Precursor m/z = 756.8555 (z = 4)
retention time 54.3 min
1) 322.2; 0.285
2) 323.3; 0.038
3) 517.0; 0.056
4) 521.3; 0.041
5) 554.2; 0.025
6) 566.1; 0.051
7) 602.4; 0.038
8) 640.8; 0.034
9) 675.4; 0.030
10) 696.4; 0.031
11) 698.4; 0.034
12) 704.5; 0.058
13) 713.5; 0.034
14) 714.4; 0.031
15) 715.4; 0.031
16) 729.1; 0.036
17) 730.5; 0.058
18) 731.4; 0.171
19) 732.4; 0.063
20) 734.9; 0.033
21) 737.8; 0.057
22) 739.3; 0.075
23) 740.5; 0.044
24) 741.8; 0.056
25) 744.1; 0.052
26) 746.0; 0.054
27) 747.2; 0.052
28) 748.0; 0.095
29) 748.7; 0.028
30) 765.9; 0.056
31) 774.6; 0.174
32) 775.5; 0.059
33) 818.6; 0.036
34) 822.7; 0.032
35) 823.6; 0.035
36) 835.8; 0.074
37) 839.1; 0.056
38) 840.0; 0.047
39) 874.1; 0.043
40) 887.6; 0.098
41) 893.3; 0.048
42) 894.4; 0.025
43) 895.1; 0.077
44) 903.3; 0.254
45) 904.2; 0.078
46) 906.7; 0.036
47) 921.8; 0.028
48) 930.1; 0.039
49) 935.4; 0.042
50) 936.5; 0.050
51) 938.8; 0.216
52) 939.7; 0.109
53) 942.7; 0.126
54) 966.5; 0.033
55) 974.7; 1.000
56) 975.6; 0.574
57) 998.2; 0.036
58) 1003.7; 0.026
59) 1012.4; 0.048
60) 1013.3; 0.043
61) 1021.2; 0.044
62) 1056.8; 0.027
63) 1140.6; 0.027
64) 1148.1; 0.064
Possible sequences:
* SNFGDPLPSSFAQEPYFEEEIEAHRK [probable, 90%]
Modifications: none
Formula: C136H194N34O45
Theoretical neutral mass: 3023.3937 Da
Error: -0.3 ppm
Backbone bonds with an ion: 7 of 25
Neutral mass: 3023.393 Da
Residues the ladder does not order: S1-D5, P6-L7, P8-F11, P15-F17, E18-K26
Matched peaks:
* 903.3 = y14++
* 938.8 = y15++
* 774.6 = y12++
* 731.4 = b7
* 942.7 = b17++
* 732.4 = b7 iso1
* 839.1 = y13++
* 521.3 = b5
* 1140.6 = y9

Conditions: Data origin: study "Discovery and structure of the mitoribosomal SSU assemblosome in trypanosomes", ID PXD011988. Organism: Trypanosoma brucei brucei TREU927. Recorded for this sample: strain: TREU927; material: affinity-purified mitoribosomal small subunit assembly intermediate. Digestion enzyme: trypsin. The measurements were made on LTQ Orbitrap Elite. Expect fragment mass errors of up to 0.5 m/z.